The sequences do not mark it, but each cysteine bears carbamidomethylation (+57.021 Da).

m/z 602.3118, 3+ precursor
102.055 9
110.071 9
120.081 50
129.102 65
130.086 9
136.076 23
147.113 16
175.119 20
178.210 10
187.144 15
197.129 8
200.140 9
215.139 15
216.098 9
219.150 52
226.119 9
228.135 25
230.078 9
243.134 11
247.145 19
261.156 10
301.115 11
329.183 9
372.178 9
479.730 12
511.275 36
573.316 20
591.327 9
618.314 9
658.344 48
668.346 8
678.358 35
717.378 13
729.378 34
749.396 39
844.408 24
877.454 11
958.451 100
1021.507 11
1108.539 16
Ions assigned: 175.119 [y1] | 200.140 [a2] | 228.135 [b2] | 329.183 [b3] | 573.316 [y4-18] | 591.327 [y4] | 678.358 [y5] | 749.396 [y6] | 877.454 [y7] | 1021.507 [y9] | 1108.539 [y10]
Likeliest peptide: INTPASLSGSQASW[Oxidation]TLR
Confidence in the match: 99%
Calculated mass: 1803.9115 Da
Mass error: +1.1 ppm
Intensity explained: 24%
Backbone bonds with an ion: 9 of 16
Measured neutral mass: 1803.914 Da

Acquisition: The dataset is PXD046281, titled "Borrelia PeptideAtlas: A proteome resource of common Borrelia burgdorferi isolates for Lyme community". Sample species: Borreliella burgdorferi. Recorded for this sample: run type: fraction series; strain: B31-5A4; extract: total proteome, high pH reversed-phase fractionation; fraction: fraction 2.